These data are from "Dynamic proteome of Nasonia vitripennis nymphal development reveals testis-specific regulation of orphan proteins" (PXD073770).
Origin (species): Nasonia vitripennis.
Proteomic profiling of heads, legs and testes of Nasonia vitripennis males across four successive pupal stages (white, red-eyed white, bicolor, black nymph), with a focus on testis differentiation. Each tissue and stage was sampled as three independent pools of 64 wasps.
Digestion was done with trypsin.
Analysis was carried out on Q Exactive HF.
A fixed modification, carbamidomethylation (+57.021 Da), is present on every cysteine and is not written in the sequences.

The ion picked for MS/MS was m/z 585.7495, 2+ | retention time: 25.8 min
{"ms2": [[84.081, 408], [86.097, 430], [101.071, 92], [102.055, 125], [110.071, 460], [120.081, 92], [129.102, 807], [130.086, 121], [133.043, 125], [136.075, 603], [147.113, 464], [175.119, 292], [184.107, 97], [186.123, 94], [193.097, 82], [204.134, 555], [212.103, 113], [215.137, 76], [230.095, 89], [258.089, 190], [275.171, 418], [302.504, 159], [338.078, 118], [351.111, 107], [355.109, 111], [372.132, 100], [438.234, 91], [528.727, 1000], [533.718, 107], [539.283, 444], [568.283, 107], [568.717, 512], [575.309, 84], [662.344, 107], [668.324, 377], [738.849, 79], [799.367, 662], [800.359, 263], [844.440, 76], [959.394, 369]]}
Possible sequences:
1. NPCMETYAGK (very high, 99%)
Molecular formula: C48H75N13O17S2
Calculated mass: 1169.4845 Da
Precursor mass error: -0.1 ppm
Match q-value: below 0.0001
From protein: Peptidase M14 domain-containing protein (A0A7M7G9H0)
Organism: Nasonia vitripennis
Precursor neutral mass: 1169.484 Da
Order not fixed by the main ion series: none
Marked peaks: 84.081 = K-NH3 immonium; 102.055 = E immonium; 129.102 = y1-H2O; 130.086 = y1-NH3; 133.043 = C(cam) immonium; 136.075 = Y immonium; 147.113 = y1; 184.107 = a2; 186.123 = y2-H2O; 204.134 = y2; 212.103 = b2; 230.095 = int PC-CO; 258.089 = int PC; 275.171 = y3; 355.109 = b3-NH3; 372.132 = b3; 438.234 = y4; 528.727 = y9++; 539.283 = y5; 668.324 = y6; 799.367 = y7; 959.394 = y8